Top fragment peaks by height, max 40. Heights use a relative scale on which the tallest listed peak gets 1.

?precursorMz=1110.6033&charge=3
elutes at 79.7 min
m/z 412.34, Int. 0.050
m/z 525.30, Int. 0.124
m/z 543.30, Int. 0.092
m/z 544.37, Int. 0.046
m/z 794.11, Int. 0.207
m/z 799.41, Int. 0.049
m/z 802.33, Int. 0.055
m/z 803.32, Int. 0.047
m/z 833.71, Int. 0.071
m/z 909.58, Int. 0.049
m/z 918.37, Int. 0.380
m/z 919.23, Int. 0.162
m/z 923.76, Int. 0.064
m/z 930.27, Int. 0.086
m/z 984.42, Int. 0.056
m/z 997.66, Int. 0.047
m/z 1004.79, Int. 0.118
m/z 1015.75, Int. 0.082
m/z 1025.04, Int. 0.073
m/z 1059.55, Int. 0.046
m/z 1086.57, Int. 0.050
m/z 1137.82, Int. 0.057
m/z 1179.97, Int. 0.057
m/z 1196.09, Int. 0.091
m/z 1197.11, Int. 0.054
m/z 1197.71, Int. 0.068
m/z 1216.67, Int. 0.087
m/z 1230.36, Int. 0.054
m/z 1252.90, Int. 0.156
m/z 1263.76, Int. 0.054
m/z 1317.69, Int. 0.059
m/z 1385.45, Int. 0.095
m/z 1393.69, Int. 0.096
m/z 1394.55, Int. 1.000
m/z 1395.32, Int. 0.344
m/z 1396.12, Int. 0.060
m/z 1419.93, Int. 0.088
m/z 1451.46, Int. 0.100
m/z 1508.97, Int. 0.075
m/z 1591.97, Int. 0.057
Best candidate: AGSVDLPGEIFDVDTNIPLIHQ[Deamidated]VVVAQLAAAR
Certainty: 85%
Mods: deamidation on Q22
Calculated monoisotopic mass: 3328.7667 Da
Error: +6.4 ppm
Matched intensity: 51%
Source protein: Large ribosomal subunit protein uL4 (rplD, U1F7X2)
Protein's organism: Cutibacterium granulosum
Observed mass: 3328.788 Da
Ion assignments: b6-H2O at 525.30 | b6 at 543.30 | y15++ at 794.11 | y8 at 799.41 | y26+++ at 930.27 | y10 at 997.66 | y19++ at 1015.75 | b20-H2O++ at 1025.04 | b11 at 1086.57 | y22++ at 1196.09 | b23++ at 1216.67 | y23++ at 1252.90 | y12 at 1263.76 | y24++ at 1317.69 | y26-H2O++ at 1385.45 | y26++ at 1394.55

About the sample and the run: The sample analysed here came from Cutibacterium granulosum DSM 20700. enzyme=trypsin. Instrument: Orbitrap Fusion Lumos, CID. MS2 resolution: low (0.5 m/z tolerance).